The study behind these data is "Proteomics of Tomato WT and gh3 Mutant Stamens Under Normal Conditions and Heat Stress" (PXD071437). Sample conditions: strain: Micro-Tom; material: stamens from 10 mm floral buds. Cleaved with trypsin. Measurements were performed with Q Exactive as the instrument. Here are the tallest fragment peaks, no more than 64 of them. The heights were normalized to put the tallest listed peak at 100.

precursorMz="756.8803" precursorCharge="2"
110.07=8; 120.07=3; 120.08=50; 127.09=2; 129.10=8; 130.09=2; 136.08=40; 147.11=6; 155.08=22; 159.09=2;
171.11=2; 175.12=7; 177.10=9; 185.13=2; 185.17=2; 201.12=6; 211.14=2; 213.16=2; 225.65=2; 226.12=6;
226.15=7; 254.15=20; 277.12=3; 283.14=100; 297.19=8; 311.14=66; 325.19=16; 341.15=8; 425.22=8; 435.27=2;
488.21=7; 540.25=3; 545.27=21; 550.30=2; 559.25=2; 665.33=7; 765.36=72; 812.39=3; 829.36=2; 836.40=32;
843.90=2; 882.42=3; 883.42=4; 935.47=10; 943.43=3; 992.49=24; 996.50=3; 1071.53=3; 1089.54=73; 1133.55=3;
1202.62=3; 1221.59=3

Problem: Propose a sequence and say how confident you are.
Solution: FYLPGVAPQDFMK - 99%

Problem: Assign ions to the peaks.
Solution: 120.08: immonium F, 127.09: internal-PG-CO, 129.10: y1-H2O, 130.09: y1-NH3, 136.08: immonium Y, 147.11: y1, 155.08: internal-PG, 171.11: internal-VA, 211.14: internal-LP, 226.12: internal-PQ, 254.15: internal-PGV, 283.14: a2, 311.14: b2, 325.19: internal-PGVA, 341.15: internal-PQD, 425.22: y3, 488.21: internal-PQDF, 540.25: y4, 545.27: y10^2, 550.30: internal-PGVAPQ, 765.36: y6, 836.40: y7, 935.47: y8, 992.49: y9, 1089.54: y10, 1202.62: y11

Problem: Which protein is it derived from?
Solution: Transmembrane 9 superfamily member (A0A3Q7H3G4), residues 29 to 41.